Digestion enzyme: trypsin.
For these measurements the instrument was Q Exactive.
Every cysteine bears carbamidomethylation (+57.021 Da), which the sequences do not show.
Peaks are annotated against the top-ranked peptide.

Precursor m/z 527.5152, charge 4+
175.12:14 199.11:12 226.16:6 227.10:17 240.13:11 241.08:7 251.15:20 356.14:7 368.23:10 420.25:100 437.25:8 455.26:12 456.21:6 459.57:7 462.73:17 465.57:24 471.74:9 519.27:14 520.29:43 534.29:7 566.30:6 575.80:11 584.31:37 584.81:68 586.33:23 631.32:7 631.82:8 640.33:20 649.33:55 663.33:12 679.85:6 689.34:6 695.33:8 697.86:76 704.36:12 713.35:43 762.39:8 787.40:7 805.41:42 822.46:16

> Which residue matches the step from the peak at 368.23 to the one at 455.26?
The two peaks differ by 87.03; this matches serine (S), residue mass 87.03.

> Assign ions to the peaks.
- y1, 175.12
- y5, 586.33
- y7²⁺, 420.25
- y9²⁺, 520.29
- y10²⁺, 584.81
- y11²⁺, 649.33
- y12²⁺, 697.86
- y12³⁺, 465.57
- b2, 226.16
- b4, 368.23
- b5, 455.26
- b6, 584.31
- b7, 713.35
- y7-NH3, 822.46
- y10-H2O²⁺, 575.80
- y11-H2O²⁺, 640.33
- y12-NH3²⁺, 689.34
- b5-H2O, 437.25
- b6-H2O, 566.30
- b7-H2O, 695.33
- internal EP-CO, 199.11
- internal EP, 227.10
- internal PAA, 240.13
- internal PAASE, 456.21

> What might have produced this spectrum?
KPAASEEPEEAEPRPVSQR - confident